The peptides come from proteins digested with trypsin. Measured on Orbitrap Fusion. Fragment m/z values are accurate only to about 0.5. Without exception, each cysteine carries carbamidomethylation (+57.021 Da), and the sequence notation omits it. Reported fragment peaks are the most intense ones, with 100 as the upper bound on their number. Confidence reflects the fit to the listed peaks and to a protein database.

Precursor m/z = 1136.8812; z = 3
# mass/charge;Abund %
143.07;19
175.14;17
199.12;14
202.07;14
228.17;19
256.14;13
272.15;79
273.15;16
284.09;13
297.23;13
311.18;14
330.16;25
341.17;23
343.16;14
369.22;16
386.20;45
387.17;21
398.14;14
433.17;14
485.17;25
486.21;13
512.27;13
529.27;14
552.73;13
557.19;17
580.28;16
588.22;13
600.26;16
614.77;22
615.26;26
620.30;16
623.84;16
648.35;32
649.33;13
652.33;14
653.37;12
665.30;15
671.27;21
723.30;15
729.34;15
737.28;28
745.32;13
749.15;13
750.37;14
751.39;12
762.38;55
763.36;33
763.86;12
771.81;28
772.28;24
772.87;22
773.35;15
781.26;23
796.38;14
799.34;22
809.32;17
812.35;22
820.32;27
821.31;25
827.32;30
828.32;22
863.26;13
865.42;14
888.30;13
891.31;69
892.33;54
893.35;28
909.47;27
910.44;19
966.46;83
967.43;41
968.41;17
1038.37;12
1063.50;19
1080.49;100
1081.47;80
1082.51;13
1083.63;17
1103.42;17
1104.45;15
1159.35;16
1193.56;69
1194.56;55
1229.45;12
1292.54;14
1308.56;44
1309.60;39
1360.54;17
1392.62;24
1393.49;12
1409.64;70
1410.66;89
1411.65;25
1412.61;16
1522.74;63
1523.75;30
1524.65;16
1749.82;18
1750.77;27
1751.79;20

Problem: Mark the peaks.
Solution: 1080.49 -> y9, 966.46 -> y8, 1081.47 -> y9 M+1, 272.15 -> y2 or b3, 1409.64 -> y12, 891.31 -> b8, 1193.56 -> y10, 1522.74 -> y13, 762.38 -> y6, 1194.56 -> y10 M+1, 386.20 -> y3, 1308.56 -> y11, 967.43 -> y8 M+1, 1309.60 -> y11 M+1, 763.36 -> y6 M+1, 648.35 -> y5, 1523.75 -> y13 M+1, 737.28 -> b14++, 820.32 -> b7, 909.47 -> y7, 485.17 -> y4, 1392.62 -> y12-NH3, 1063.50 -> y9-NH3, 910.44 -> y7 M+1, 143.07 -> b2, 1749.82 -> y16, 175.14 -> y1, 1159.35 -> b11, 623.84 -> b12++, 580.28 -> b11++, 665.30 -> b6-H2O, 745.32 -> y6-NH3, 649.33 -> y5 M+1, 1229.45 -> b12-NH3, 1393.49 -> y12-NH3 M+1

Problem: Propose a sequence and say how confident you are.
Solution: AAEYM[Oxidation]THAPNGSINSVGGIITDINGFNYVNPR, 99%

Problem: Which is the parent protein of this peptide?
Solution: Photosystem II CP43 reaction center protein (psbC, Q118V6), residues 378 to 409.

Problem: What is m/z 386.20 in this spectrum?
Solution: The identity of the m/z 386.20 peak is y3: the last 3 residues (NPR), charge 1+.

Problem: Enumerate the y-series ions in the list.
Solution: y1, y3, y4, y5, y6, y7, y8, y9, y10, y11, y12, y13 and y16.

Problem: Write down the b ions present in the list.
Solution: b2, b7, b8, b11, b12 and b14.